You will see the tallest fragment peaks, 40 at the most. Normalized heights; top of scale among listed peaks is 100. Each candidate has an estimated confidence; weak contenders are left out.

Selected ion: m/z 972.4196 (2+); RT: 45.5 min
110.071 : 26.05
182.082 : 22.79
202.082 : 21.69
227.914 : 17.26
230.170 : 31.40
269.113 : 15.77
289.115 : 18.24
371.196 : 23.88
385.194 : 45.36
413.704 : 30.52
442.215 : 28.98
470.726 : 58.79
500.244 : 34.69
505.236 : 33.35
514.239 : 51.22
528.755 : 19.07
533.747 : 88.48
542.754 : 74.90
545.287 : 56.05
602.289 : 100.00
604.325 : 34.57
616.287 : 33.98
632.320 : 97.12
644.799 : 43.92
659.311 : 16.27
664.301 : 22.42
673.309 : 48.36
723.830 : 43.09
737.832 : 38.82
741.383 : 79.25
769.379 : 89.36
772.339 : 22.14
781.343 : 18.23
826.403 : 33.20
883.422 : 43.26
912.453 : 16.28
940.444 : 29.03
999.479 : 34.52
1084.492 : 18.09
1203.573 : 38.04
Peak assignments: immonium H (110.071), y1 (182.082), int. GSG (202.082), tag ion (230.170), y2 (269.113), int. SGGS (289.115), b10^2+ (470.726), b11-18^2+ (505.236), b11^2+ (514.239), b12-18^2+ (533.747), b12^2+ (542.754), b5 (545.287), a6 (604.325), b13^2+ (616.287), b6 (632.320), b14^2+ (644.799), b15-18^2+ (664.301), b15^2+ (673.309), b16^2+ (737.832), a7 (741.383), b7 (769.379), b17-18^2+ (772.339), b17^2+ (781.343), b8 (826.403), b9 (883.422), a10 (912.453), b10 (940.444), b12 (1084.492)
Top hit: [TMT6plex]-GGSGGSHGGGSGFGGESGGSY
Match confidence: near certain, 99%
Share of listed intensity explained: 73%; Protein match: Keratin, type I cytoskeletal 9 (KRT9, P35527); Position in protein: 580-600; Neutral mass: 1942.825 Da; Peptide ends: one end was not made by the enzyme; Order not fixed by the main ion series: G1-G5

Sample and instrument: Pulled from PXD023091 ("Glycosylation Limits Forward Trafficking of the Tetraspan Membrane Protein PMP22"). The biological source of the sample is Homo sapiens. The protease here was trypsin. MS/MS fragmentation: HCD.